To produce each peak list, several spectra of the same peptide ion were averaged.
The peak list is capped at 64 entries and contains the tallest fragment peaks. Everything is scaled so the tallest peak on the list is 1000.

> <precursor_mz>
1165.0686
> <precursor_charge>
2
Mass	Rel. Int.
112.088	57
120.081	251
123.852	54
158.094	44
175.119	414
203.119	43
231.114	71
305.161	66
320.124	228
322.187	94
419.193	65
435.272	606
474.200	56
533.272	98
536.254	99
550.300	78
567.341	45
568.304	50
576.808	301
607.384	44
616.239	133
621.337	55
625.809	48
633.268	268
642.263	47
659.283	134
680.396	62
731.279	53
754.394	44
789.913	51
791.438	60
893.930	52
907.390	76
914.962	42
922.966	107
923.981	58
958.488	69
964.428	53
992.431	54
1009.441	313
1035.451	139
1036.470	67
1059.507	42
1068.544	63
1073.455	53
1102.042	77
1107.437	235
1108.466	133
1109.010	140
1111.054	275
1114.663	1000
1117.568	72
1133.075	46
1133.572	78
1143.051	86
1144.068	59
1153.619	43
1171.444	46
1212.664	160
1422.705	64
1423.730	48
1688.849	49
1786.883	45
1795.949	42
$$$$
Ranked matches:
1) M(ox)FENITAAPADPILGLADLFR with a potassium ion in place of a proton (+37.956 Da); the site is not settled (confidence 0.90)
Source protein: Aspartate aminotransferase (aspC, P00509); Taxon: Escherichia coli
Fragment annotation: y10 1114.663 | y3 435.272 | y1 175.119 | b5-18 633.268 | Imm-F 120.081 | y4-17 533.272 | y2 322.187 | y4 550.300 | p-64(2+) M+1 1133.572 | b2-64 231.114 | y2-17 305.161 | y7 791.438 | Imm-R-17 112.088 | b4-64 474.200 | y5 621.337 | y11-17(2+) 625.809 | p-64(2+) 1133.075 | y1-17 158.094

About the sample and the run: Source organism: Escherichia coli. The fragmentation method was HCD.